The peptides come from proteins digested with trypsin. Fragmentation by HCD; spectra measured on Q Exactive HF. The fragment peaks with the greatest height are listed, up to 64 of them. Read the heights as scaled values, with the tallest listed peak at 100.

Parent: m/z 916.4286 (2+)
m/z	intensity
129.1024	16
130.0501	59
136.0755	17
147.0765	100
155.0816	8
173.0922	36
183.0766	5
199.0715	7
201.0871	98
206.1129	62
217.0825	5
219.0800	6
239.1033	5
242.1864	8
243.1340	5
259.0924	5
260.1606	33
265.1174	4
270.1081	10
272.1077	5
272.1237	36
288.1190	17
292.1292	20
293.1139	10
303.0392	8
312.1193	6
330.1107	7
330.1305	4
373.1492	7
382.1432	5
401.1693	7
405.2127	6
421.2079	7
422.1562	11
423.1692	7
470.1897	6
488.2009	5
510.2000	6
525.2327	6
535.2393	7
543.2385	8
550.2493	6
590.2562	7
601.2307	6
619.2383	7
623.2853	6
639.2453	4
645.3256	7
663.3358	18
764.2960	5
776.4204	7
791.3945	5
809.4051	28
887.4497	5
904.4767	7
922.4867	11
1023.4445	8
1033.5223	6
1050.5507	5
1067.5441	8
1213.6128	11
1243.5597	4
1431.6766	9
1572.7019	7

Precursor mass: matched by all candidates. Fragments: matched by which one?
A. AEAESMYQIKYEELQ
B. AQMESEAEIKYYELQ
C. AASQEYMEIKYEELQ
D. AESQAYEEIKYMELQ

A; AEAESMYQIKYEELQ.

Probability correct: 99%
Marked peaks:
m/z 130.05: y1-NH3
m/z 136.08: imm Y
m/z 147.08: y1
m/z 173.09: a2
m/z 183.08: b2-H2O
m/z 199.07: ES-H2O internal
m/z 201.09: b2
m/z 217.08: ES internal
m/z 219.08: SM internal
m/z 242.19: IK internal
m/z 243.13: y2-NH3
m/z 259.09: EE internal
m/z 260.16: y2
m/z 265.12: YE-CO internal
m/z 270.11: AES-H2O internal
m/z 272.12: b3
m/z 288.12: AES internal
m/z 292.13: YQ internal
m/z 293.11: YE internal
m/z 312.12: EAE-H2O internal
m/z 330.13: EAE internal
m/z 382.14: SMY internal
m/z 401.17: b4
m/z 405.21: YQI internal
m/z 421.21: KYE internal
m/z 422.16: YEE internal
m/z 423.17: MYQ internal
m/z 470.19: b5-H2O
m/z 488.20: b5
m/z 510.20: SMYQ internal
m/z 535.24: YEEL internal
m/z 550.25: KYEE internal
m/z 601.23: b6-H2O
m/z 619.24: b6
m/z 764.30: b7-H2O
m/z 791.39: y6-H2O
m/z 809.41: y6
m/z 904.48: y7-H2O
m/z 922.49: y7
m/z 1023.44: b9
m/z 1033.52: y8-NH3
m/z 1050.55: y8
m/z 1213.61: y9
m/z 1431.68: y11
m/z 1572.70: b13